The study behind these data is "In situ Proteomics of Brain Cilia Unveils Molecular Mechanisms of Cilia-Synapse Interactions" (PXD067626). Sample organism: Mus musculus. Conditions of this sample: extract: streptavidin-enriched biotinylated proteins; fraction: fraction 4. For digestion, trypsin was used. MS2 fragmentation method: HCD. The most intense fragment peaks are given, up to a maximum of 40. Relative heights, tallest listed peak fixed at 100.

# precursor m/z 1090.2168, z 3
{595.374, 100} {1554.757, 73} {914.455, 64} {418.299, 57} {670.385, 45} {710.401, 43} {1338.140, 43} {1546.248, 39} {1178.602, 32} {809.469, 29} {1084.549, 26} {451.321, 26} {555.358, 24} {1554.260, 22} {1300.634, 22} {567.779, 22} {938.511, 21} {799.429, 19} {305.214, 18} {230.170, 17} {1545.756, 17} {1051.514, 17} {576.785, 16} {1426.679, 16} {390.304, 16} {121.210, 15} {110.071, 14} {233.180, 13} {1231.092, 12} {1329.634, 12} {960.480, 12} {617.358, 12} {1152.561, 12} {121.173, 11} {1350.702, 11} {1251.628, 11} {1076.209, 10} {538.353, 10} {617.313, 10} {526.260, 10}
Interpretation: (+304.21)-LHDEDHTVVASNNGPAFTVEVDGSK(+304.21) and a sodium ion in place of a proton (+21.982 Da), position not fixed by the fragments
Confidence: 90%
Not ruled out: n/a
Protein's organism: Mus musculus; Measured neutral mass: 3267.629 Da
Peak assignments:
H immonium	110.07
tag ion	305.21
a1	390.30
b1	418.30
y1	451.32
b6^2	526.26
y2	538.35
b2	555.36
b7-H2O^2	567.78
b7^2	576.79
y3	595.37
b8-H2O^2	617.31
b3	670.39
y4	710.40
b4	799.43
y5	809.47
b5	914.46
b6	1051.51
precursor-NH3^3	1084.55
b7	1152.56
b8	1251.63
b9	1350.70